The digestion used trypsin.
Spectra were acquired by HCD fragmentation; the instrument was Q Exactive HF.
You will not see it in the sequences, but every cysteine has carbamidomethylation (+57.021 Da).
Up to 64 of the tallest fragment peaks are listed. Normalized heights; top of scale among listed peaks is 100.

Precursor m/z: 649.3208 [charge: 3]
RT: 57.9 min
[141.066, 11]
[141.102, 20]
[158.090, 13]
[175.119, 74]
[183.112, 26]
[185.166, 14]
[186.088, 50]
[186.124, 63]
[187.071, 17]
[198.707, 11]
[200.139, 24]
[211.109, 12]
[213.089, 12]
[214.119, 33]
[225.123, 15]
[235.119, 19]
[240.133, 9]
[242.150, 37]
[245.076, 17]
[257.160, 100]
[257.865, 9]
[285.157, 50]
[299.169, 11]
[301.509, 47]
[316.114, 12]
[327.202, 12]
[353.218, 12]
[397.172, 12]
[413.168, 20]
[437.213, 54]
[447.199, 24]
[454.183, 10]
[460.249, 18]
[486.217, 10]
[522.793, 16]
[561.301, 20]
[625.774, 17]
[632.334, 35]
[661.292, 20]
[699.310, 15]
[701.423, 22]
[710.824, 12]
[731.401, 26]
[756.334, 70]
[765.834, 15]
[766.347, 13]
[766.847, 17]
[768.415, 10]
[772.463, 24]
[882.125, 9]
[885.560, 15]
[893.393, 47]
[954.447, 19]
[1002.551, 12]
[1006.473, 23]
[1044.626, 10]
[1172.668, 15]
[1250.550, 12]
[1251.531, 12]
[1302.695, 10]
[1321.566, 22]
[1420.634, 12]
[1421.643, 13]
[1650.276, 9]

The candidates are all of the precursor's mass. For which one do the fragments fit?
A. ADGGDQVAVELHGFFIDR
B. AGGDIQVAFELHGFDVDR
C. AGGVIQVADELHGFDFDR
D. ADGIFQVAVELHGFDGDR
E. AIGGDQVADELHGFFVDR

Option C: AGGVIQVADELHGFDFDR.

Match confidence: 99%
Ion assignments: {"a3": 158.090, "y1": 175.119, "b3": 186.088, "internal GGV": 214.119, "a4": 257.160, "b4": 285.157, "internal QVA": 299.169, "internal ADE": 316.114, "internal GGVI": 327.202, "y3": 437.213, "y7 2+": 447.199, "y10 2+": 625.774, "y11 2+": 661.292, "y5": 699.310, "y12 2+": 710.824, "y6": 756.334, "y13-NH3 2+": 766.347, "y13-NH3 2+ isotope": 766.847, "y7": 893.393, "y8": 1006.473, "y10": 1250.550, "y11": 1321.566, "y12": 1420.634, "y12 isotope": 1421.643}